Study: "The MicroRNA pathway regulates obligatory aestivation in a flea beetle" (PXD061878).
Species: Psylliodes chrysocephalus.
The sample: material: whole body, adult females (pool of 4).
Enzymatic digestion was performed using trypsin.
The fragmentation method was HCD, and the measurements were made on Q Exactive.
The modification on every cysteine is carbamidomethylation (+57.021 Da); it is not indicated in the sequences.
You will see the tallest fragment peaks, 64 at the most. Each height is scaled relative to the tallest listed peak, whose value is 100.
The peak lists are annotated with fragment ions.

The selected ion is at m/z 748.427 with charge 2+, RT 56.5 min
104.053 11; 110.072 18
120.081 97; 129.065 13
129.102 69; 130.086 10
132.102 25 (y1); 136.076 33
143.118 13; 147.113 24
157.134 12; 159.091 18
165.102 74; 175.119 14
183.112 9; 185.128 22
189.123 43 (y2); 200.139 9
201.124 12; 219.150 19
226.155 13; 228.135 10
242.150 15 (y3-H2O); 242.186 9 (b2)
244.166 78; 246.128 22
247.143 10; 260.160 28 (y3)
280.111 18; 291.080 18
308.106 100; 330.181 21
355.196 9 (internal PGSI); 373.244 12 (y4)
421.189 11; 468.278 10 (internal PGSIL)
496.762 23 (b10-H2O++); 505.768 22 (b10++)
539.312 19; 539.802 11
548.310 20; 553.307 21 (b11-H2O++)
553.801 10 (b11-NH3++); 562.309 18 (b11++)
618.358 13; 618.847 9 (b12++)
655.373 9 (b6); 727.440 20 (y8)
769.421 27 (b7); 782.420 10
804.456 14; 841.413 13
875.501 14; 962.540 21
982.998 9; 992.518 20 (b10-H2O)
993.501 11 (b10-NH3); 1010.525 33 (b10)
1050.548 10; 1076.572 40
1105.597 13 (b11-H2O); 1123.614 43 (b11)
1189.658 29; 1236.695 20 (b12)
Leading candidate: IKQGVENPGSILAGL
Conf.: 99%
Molecular formula: C66H114N18O21 | Monoisotopic mass: 1494.8406 Da | Bonds covered: 8 of 14 | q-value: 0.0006 | Protein match: Dihydrolipoyllysine-residue succinyltransferase component of 2-oxoglutarate dehydrogenase complex, mitochondrial (PSYICH_LOCUS15619, A0A9P0DBL7) | Location: 465-479 | Protein's organism: Psylliodes chrysocephalus | Order taken from the database: I1-K2, Q3-E6, P8-S10
Probable second peptide in the scan: FCINSASVNFIPK/2 at m/z 748.88, with y1 (147.113), y2 (244.166), b2 (308.106), b3 (421.189), y5 (618.358), y7 (804.456), y8 (875.501), y10 (1076.572), y11 (1189.658)